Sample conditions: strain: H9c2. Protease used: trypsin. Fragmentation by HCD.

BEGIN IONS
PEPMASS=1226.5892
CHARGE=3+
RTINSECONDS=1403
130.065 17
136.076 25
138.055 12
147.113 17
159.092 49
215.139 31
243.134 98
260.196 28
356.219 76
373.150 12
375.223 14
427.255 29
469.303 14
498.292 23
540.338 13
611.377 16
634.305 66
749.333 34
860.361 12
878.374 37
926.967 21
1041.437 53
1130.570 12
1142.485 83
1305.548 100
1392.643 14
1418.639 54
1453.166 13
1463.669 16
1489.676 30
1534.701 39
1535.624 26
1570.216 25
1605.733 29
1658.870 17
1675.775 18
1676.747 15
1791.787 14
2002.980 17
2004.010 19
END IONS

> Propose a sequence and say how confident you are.
  LELLAAYEEVIREESAADWALYTYEDGSDDLK: 99%

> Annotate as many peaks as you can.
y1 at 147.113; y2 at 260.196; y3 at 375.223; y6 at 634.305; y7 at 749.333; y8 at 878.374; y9 at 1041.437; y10 at 1142.485; y11 at 1305.548; y12 at 1418.639; y13 at 1489.676; b2 at 243.134; b3 at 356.219; b4 at 469.303; b5 at 540.338; b6 at 611.377; b14 at 1658.870; b20^2 at 1130.570; y8-H2O at 860.361; a2 at 215.139; internal ADW at 373.150; internal ELLA at 427.255; immonium Y at 136.076; immonium W at 159.092

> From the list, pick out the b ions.
b2, b3, b4, b5, b6, b14 and b20.

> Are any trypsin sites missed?
1, on the C-terminal side of R12.

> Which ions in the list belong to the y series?
y1, y2, y3, y6, y7, y8, y9, y10, y11, y12 and y13.

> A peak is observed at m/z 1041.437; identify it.
The peak at m/z 1041.437 comes from y9, that is, the last 9 residues (YEDGSDDLK), charge 1+.